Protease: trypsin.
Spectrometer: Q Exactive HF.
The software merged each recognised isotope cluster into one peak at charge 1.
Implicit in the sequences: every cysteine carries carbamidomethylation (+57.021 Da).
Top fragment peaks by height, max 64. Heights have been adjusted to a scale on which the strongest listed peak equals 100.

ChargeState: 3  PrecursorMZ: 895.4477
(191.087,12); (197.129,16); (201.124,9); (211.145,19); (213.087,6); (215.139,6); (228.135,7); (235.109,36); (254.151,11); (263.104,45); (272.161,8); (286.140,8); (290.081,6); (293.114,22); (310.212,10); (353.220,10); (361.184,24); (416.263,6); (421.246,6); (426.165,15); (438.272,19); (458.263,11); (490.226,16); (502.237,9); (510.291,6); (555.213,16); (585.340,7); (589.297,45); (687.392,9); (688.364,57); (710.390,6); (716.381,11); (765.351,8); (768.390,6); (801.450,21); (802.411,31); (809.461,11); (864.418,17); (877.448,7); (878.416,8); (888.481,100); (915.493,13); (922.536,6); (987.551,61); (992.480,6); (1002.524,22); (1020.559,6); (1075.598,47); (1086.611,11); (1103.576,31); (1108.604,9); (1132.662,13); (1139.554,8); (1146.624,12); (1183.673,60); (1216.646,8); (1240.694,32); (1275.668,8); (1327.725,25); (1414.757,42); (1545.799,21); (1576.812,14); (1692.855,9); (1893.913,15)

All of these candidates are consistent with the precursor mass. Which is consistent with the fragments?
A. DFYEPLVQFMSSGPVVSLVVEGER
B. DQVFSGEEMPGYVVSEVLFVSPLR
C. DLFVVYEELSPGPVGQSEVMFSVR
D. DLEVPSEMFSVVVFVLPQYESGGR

A; DFYEPLVQFMSSGPVVSLVVEGER. b and y ions matched to peaks: 21 for A, 2 for B, 2 for C and 0 for D.

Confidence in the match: 99%
Identified fragments: 361.18 -> y(3) +GER, 490.23 -> y(4) +E, 589.30 -> y(5) +V, 688.36 -> y(6) +V, 801.45 -> y(7) +L, 888.48 -> y(8) +S, 987.55 -> y(9) +V, 1086.61 -> y(10) +V, 1183.67 -> y(11) +P, 1240.69 -> y(12) +G, 1327.73 -> y(13) +S, 1414.76 -> y(14) +S, 1545.80 -> y(15) +M, 1692.86 -> y(16) +F, 263.10 -> b(2) +DF, 426.17 -> b(3) +Y, 555.21 -> b(4) +E, 765.35 -> b(6) +PL, 864.42 -> b(7) +V, 992.48 -> b(8) +Q, 1139.55 -> b(9) +F, 235.11 -> a(2), 197.13 -> PV internal, 201.12 -> SL internal, 211.15 -> PL internal, 228.14 -> VQ internal, 254.15 -> GPV internal, 286.14 -> VEG internal, 293.11 -> YE internal, 310.21 -> PLV internal, 353.22 -> GPVV internal, 438.27 -> PLVQ internal, 585.34 -> PLVQF internal, 716.38 -> PLVQFM internal